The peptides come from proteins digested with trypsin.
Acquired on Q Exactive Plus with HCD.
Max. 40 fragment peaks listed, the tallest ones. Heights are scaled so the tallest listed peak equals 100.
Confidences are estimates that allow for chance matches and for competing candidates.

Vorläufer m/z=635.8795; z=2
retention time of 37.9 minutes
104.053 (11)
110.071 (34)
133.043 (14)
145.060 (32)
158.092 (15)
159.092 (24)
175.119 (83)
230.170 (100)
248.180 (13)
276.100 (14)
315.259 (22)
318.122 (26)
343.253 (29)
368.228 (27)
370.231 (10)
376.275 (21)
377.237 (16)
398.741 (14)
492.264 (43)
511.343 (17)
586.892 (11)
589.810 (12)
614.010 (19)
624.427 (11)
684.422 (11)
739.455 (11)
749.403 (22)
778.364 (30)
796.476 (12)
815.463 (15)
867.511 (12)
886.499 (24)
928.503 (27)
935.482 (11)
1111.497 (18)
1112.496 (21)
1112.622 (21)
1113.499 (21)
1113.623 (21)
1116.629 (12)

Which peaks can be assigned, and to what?
175.119 y1
928.503 y10
343.253 b1
684.422 b6
815.463 b7
886.499 b8
158.092 y1-NH3
368.228 y3-NH3
315.259 a1
104.053 imm(M)
230.170 tag ion

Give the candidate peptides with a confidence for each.
[+229.1629]-IGGGIGMAPLR 99%

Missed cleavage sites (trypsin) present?
Count: 0.

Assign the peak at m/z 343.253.
Peak m/z 343.253 -> b1: the first residue (I), charge 1+.